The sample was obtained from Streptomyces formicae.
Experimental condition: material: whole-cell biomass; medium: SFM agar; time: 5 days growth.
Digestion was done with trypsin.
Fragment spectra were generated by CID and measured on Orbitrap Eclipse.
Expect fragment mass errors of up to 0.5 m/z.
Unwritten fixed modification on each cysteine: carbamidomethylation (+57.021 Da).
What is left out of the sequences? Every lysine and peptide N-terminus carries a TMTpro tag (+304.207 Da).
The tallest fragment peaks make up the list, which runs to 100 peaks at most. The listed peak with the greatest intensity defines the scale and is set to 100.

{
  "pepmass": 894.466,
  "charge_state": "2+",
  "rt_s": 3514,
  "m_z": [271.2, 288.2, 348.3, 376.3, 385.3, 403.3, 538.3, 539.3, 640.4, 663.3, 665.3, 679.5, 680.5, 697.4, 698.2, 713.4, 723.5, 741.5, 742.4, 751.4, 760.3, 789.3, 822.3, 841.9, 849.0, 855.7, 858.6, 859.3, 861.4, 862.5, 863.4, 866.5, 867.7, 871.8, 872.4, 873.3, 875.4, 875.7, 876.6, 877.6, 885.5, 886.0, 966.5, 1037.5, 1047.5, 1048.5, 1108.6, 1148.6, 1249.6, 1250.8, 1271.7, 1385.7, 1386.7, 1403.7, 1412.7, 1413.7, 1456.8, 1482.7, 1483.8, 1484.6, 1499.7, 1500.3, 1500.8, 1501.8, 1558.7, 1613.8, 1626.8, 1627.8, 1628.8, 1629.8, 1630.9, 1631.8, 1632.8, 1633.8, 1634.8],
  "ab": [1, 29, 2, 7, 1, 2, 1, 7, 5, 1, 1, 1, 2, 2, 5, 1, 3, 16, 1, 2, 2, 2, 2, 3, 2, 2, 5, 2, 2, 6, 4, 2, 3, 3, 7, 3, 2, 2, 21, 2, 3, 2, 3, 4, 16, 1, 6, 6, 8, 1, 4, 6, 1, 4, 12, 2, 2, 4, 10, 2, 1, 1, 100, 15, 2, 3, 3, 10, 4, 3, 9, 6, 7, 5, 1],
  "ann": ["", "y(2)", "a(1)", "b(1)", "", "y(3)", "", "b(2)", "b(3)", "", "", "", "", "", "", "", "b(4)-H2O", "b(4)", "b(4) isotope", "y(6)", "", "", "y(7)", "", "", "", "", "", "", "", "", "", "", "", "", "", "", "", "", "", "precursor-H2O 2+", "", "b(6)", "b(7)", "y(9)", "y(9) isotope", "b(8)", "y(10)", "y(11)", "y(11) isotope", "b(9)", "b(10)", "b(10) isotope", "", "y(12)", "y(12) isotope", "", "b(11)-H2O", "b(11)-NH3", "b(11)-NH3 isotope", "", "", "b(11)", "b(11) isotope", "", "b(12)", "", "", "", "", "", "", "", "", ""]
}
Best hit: AYTTPQAAYNDLR
Est. probability: 99%
Alternative assignments: none
PTMs: only the fixed ones; Calculated monoisotopic mass: 1786.9175 Da; Matched intensity: 65%; Backbone bonds with an ion: 11 of 12; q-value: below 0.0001; Protein match: Dipeptide-binding ABC transporter, periplasmic substrate-binding component (KY5_5211, A0A291QEU3); Measured neutral mass: 1786.917 Da; Residues whose order the peaks leave open: P5-Q6